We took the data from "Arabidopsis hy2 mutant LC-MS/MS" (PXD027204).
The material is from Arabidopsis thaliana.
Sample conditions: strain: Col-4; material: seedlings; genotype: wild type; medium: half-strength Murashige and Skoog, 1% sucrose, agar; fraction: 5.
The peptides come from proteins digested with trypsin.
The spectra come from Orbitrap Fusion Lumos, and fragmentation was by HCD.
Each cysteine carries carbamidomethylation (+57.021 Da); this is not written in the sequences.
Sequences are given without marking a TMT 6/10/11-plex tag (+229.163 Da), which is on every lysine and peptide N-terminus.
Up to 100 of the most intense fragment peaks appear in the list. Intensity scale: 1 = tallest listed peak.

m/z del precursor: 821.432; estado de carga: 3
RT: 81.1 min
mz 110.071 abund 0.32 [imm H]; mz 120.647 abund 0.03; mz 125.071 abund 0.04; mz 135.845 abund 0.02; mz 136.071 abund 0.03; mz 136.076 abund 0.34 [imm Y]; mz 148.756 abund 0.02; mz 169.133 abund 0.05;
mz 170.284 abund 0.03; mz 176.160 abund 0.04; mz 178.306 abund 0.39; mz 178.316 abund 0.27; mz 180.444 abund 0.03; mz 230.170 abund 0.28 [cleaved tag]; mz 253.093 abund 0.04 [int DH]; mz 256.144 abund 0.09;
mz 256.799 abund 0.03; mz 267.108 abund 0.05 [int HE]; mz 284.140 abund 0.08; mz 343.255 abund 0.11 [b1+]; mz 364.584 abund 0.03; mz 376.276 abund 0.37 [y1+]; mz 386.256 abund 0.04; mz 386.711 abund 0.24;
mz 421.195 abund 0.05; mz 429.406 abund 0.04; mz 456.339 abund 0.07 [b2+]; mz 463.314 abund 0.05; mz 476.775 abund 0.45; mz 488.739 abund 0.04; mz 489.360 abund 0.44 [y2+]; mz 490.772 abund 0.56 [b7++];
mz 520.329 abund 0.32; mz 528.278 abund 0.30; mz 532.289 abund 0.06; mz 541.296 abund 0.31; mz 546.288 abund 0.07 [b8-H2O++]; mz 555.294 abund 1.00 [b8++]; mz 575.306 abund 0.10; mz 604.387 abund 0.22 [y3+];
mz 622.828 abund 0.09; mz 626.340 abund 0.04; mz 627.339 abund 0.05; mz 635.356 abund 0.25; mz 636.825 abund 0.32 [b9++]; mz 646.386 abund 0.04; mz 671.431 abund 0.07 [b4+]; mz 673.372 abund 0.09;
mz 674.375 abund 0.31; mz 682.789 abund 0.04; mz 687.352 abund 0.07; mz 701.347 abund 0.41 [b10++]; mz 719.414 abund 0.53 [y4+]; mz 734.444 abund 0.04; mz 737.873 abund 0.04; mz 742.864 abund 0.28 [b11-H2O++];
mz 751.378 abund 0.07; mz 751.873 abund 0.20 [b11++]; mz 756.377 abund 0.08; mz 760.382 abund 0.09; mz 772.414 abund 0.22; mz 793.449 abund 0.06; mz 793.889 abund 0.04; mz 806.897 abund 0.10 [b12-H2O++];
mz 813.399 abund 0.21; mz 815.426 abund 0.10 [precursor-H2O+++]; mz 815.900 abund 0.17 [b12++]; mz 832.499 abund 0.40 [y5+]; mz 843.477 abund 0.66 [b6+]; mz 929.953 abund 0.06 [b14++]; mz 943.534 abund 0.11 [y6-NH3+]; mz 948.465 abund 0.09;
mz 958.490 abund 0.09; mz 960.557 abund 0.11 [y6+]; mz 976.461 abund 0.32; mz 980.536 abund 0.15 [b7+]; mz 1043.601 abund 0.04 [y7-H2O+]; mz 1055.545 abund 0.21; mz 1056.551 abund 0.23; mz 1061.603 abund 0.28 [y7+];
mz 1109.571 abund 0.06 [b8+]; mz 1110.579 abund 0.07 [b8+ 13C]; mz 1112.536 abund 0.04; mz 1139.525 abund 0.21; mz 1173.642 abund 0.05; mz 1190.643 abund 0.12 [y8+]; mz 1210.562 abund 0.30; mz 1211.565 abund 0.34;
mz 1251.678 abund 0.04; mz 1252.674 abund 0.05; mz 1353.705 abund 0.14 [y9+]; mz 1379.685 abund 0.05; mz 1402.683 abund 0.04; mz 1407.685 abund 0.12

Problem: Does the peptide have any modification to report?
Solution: The answer is no.

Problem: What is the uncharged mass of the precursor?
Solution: The value is 2461.274 Da, the product of (m/z − 1.00728) and 3.

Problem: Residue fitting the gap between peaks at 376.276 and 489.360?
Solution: gap=113.084; residue=leucine or isoleucine (L/I); residue mass=113.084

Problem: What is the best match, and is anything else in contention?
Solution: LLSQGDHEYETQIDDLK (prob. 99%)
Likely also present: YAYEGYYAPVPWHDGSK (3+, m/z 821.08): 520.33 is y3+, 627.34 is b3+, 635.36 is y4+, 756.38 is b4+, 772.41 is y5+, 813.40 is b5+, 958.49 is y6+, 976.46 is b6+, 1055.55 is y7+, 1139.53 is b7+, 1210.56 is b8+